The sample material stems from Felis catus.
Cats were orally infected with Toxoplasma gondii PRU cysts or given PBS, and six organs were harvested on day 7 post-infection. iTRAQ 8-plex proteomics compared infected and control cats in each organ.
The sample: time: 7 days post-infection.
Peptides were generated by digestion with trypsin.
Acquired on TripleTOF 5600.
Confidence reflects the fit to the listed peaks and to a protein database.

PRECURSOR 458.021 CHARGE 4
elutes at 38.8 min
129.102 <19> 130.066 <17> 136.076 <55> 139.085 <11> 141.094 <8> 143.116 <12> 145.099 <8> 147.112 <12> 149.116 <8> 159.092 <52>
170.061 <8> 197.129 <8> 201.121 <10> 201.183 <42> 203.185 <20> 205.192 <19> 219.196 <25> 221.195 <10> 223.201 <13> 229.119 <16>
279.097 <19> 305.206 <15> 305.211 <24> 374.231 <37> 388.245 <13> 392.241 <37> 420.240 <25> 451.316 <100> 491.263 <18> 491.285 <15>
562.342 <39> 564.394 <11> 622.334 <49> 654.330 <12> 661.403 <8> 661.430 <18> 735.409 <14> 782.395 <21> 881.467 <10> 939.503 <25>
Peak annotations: immonium Y at 136.076; whole tag at 305.211; a1 at 392.241; b1 at 420.240; y1 at 451.316; b2 at 491.285; b3 at 654.330; b4 at 782.395; b5 at 881.467
Best candidate: (itraq8)-DAYQVILDGVK(itraq8)
P(correct): 98%
Other possibilities: none close
PTMs: an iTRAQ 8-plex tag on the N-terminus and an iTRAQ 8-plex tag on K11; Theoretical neutral mass: 1828.0556 Da; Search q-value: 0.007; Protein: Apoptosis inhibitor 5 (API5, A0ABI7ZNT8); Species: Felis catus; Precursor neutral mass: 1828.055 Da